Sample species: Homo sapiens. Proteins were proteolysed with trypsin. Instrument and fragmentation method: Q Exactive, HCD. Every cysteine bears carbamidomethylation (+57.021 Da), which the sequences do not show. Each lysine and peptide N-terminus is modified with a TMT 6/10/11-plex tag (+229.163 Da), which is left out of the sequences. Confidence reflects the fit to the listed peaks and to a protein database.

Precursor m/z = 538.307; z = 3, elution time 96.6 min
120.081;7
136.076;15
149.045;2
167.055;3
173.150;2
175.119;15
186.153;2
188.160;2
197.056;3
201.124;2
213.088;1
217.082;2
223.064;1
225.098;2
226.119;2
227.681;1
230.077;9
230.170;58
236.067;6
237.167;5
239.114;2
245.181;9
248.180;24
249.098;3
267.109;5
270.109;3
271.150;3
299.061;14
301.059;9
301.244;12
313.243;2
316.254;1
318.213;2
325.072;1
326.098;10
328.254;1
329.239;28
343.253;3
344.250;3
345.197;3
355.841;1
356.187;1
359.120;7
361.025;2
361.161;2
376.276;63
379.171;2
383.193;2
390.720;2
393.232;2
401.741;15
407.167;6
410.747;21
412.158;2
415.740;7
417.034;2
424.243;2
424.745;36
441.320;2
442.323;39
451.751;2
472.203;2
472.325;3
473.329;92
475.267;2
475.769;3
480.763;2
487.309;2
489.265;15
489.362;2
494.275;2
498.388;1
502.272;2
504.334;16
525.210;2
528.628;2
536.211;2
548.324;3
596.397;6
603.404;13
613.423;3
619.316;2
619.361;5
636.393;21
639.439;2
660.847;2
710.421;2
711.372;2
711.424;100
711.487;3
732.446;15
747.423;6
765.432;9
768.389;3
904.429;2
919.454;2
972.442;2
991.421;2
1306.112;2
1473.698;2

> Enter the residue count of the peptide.
Residue count: 10.

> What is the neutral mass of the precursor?
1611.899 Da, from (m/z − 1.00728) × 3.

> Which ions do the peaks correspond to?
376.276 is y1 +K, 473.329 is y2 +P, 237.167 is y2(2+), 636.393 is y3 +Y, 765.432 is y4 +E, 451.751 is y5(2+) +H, 329.239 is b1 +V, 442.323 is b2 +L, 596.397 is b4 +PG, 711.424 is b5 +D, 424.745 is b6(2+) +H, 489.265 is b7(2+) +E, 619.361 is y3-NH3, 747.423 is y4-H2O, 415.740 is b6-H2O(2+), 301.244 is a1, 239.114 is int. HE-CO, 249.098 is int. HE-H2O, 267.109 is int. HE, 270.109 is int. PGD, 383.193 is int. LPGD, 407.167 is int. PGDH, 536.211 is int. PGDHE, 136.076 is immonium Y, 230.170 is cleaved tag

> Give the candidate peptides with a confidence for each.
VLPGDHEYPK
Estimated confidence: 0.99

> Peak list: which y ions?
y1, y2, y3, y4 and y5.